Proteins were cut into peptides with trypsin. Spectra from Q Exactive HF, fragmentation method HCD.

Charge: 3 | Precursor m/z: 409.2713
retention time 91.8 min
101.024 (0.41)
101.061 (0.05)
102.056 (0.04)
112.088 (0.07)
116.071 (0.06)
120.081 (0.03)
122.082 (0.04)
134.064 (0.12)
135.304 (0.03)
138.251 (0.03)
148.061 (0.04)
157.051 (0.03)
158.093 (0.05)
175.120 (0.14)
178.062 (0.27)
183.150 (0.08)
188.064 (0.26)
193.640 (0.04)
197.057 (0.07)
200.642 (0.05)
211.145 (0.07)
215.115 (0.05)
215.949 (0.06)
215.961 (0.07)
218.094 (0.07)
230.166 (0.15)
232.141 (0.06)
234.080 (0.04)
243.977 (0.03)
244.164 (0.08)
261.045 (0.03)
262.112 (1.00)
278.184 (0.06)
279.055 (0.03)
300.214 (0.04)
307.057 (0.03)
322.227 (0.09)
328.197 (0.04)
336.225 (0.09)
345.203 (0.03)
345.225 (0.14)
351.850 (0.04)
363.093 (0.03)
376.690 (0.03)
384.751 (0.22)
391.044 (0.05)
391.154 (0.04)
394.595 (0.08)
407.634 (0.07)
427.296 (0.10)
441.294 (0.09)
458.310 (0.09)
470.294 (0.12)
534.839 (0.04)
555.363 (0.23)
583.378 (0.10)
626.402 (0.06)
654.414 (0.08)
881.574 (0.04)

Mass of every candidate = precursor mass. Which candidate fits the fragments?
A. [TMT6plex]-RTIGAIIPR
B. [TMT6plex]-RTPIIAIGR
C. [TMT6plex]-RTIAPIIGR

Candidate C, [TMT6plex]-RTIAPIIGR. Matched b and y ions per candidate: 4 for A, 7 for B and 13 for C.

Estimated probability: 0.99
Peaks accounted for: 555.363: y5, 384.751: b5²⁺, 175.120: y1, 345.225: y3, 470.294: b2-NH3, 583.378: b3-NH3, 458.310: y4, 336.225: b4²⁺, 441.294: b6²⁺, 244.164: b2²⁺, 654.414: b4-NH3, 112.088: immonium R-NH3, 278.184: y5²⁺, 232.141: y2, 626.402: y6, 215.115: y2-NH3, 158.093: y1-NH3, 193.640: b1²⁺, 881.574: b6, 328.197: y3-NH3